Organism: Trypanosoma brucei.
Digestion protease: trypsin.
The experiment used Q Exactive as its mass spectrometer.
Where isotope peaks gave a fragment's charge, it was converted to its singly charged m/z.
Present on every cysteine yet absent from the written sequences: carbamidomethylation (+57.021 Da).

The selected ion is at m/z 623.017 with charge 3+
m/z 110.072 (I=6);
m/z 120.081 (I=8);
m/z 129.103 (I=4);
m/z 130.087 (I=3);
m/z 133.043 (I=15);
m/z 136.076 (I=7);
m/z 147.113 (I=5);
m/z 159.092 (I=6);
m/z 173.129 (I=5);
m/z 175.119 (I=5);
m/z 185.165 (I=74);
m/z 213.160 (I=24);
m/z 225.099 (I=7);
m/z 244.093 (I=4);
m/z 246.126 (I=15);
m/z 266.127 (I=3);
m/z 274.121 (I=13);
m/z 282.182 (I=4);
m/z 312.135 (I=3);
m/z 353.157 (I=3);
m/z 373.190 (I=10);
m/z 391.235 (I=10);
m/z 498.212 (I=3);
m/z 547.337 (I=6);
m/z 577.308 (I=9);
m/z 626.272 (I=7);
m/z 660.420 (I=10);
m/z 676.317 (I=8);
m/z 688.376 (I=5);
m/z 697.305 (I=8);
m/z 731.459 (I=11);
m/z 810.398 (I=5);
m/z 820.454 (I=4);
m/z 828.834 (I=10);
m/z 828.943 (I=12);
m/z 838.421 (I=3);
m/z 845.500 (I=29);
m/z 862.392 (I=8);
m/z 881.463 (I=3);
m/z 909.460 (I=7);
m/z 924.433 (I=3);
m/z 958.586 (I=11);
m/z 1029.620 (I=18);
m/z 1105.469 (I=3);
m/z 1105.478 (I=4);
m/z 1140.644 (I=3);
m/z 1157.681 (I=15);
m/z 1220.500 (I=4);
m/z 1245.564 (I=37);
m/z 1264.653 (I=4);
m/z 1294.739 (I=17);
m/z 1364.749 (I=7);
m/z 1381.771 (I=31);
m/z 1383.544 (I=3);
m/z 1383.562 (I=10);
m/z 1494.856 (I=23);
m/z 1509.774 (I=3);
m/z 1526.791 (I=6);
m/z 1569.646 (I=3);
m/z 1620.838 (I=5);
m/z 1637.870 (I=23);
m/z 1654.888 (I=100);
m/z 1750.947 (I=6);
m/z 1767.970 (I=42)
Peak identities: y14 (1654.89), a2 (185.17), y15 (1767.97), y12 (1381.77), y7 (845.50), b2 (213.16), y13 (1494.86), y14-NH3 (1637.87), y9 (1029.62), y11 (1294.74), LC-CO internal (246.13), imm. C(cam) (133.04), y10 (1157.68), LC internal (274.12), y6 (731.46), y8 (958.59), b3 (373.19), y5 (660.42), y3 (391.24), imm. F (120.08), b8 (909.46), SH internal (225.10), y12-NH3 (1364.75), y15-NH3 (1750.95), imm. H (110.07), y4 (547.34), y1 (147.11), y1-H2O (129.10), y10-NH3 (1140.64), CISH internal (498.21), y1-NH3 (130.09), SHQ internal (353.16), b7 (838.42), a8 (881.46), HQ internal (266.13)
Interpretation: VLCISHQALNALRPFK
Confidence in the match: almost certain
Also possible: none found
Molecular formula: C84H139N25O21S | Calculated mass: 1866.0298 Da | Explained intensity: 75% | Taxon: Trypanosoma brucei | Observed mass: 1866.029 Da | Residues whose order the peaks leave open: P14-F15